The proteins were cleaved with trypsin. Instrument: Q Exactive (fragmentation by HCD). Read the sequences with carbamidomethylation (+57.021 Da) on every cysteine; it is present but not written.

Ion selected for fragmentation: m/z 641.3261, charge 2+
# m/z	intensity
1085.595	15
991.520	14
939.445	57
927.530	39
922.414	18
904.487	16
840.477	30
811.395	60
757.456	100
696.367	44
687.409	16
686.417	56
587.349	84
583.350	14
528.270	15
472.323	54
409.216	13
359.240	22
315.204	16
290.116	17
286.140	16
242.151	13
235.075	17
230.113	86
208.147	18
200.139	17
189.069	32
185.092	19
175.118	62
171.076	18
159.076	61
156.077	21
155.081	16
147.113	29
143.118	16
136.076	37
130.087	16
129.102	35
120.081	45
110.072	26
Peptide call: TGALQDSSLFSR 0.99
Intensity explained: 35%; Cleavages seen: 7 of 11; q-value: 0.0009; Measured neutral mass: 1280.638 Da
Identified fragments: {"y1 +R": 175.118, "y3 +FS": 409.216, "y6 +SSL": 696.367, "y7 +D": 811.395, "y8 +Q": 939.445, "b2 +TG": 159.076, "b3 +A": 230.113, "y8-NH3": 922.414, "internal-GAL": 242.151, "imm. F": 120.081}
Likely co-fragmented peptide: MGTSM(+15.99)AVDIALR [z=2] - b2 189.069, b3 290.116, y3 359.240, y4 472.323, y5 587.349, y6 686.417, y7 757.456, y8 904.487, y9 991.520